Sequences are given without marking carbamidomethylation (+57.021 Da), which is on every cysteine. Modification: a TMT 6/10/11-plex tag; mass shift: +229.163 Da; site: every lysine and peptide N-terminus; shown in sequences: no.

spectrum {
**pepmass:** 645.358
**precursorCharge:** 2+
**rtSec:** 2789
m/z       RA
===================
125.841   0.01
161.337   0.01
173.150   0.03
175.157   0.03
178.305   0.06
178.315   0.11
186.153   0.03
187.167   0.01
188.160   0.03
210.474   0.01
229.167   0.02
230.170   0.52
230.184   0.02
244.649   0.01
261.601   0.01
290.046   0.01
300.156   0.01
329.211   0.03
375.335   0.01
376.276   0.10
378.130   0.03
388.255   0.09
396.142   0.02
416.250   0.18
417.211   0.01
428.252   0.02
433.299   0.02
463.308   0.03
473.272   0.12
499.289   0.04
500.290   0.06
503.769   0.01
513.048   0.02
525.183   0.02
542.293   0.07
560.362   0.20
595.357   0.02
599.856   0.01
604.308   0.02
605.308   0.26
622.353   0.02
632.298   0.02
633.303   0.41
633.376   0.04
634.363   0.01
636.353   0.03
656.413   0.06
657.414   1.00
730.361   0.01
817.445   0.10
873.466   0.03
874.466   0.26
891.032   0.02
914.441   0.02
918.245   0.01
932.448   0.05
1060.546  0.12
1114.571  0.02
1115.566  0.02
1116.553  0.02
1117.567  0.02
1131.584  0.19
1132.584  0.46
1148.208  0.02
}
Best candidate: WGCPPSK [high]
Formula: C53[13C]8H94N12[15N]2O14S; Calculated mass: 1288.7004 Da; Neutral mass: 1288.701 Da; Residues whose order the peaks leave open: none
What each peak is: tag ion (230.170), y4++ (329.211), y1 (376.276), a1 (388.255), b1 (416.250), y2 (463.308), b2 (473.272), y3 (560.362), a3 (605.308), b3 (633.303), precursor-H2O++ (636.353), y4 (657.414), b4 (730.361), y5 (817.445), y6 (874.466), b6 (914.441)

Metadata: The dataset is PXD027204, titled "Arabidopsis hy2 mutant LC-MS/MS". Organism(s): Arabidopsis thaliana. Digest: trypsin. Data were collected with HCD fragmentation on Orbitrap Fusion Lumos.